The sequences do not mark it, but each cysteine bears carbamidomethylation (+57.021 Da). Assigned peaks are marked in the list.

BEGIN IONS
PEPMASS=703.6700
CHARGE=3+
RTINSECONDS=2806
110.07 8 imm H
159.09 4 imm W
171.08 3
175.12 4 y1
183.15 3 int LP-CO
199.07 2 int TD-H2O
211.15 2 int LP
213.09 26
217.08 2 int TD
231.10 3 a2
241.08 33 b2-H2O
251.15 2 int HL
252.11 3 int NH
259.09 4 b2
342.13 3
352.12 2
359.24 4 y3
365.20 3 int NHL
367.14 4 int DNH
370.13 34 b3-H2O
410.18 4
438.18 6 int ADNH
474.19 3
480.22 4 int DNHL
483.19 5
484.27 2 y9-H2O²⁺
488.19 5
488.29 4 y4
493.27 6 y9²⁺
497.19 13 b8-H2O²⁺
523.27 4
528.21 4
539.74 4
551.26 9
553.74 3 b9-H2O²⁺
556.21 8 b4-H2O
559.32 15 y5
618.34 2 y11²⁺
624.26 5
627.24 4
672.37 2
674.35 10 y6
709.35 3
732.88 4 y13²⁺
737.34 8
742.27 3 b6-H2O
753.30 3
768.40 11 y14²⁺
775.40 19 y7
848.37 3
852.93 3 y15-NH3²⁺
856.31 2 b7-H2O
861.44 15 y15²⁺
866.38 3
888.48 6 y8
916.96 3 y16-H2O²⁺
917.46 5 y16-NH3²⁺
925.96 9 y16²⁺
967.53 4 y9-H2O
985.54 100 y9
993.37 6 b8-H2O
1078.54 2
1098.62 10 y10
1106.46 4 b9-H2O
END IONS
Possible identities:
1. (+42.01)-SEEWADNHLPLTDAELAR (99%)
Theoretical neutral mass: 2107.9811 Da; Precursor error: +3.4 ppm; Organism: Homo sapiens; Neutral mass: 2107.988 Da; Residues the ladder does not order: S1-E2, D6-N7, L16-A17

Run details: Source organism: Homo sapiens. Cleaved with trypsin. How were the ions fragmented? By HCD.